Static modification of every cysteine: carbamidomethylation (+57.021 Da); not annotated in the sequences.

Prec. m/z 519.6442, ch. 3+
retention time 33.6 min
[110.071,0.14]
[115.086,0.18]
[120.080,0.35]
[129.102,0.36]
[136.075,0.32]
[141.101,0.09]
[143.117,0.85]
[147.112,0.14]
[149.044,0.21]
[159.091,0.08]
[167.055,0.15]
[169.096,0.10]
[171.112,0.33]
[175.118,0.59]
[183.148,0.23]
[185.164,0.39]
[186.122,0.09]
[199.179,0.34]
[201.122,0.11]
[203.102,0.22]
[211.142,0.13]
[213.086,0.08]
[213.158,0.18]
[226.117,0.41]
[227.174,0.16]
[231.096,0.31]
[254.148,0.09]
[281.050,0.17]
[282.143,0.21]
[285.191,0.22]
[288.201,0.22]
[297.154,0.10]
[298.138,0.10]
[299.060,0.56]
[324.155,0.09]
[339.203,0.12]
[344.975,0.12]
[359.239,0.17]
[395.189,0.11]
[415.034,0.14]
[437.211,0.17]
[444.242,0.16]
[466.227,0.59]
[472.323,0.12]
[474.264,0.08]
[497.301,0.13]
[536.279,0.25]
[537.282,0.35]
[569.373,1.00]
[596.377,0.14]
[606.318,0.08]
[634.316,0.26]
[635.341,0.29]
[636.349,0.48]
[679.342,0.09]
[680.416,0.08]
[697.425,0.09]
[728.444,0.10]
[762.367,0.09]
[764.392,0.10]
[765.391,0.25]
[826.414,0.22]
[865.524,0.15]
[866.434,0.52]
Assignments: 175.118: y1 +R, 359.239: y3 +LA, 472.323: y4 +I, 569.373: y5 +P, 285.191: y5^2, 697.425: y6 +Q, 865.524: y8 +PA, 227.174: b2 +LL, 199.179: a2
Interpretation: LLPPEAAPAQPILAR, confident
Modifications: none; Elemental formula: C72H121N19O19; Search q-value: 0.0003; Measured neutral mass: 1555.911 Da; Order taken from the database: P3-A7, P8-A9, L13-A14

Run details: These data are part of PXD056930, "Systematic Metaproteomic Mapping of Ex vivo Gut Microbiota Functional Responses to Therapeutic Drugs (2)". Sample conditions: organism: human gut metagenome; material: feces (ex vivo cultured gut microbiota). The peptides come from proteins digested with trypsin. Spectra from Orbitrap Exploris 480, fragmentation method HCD.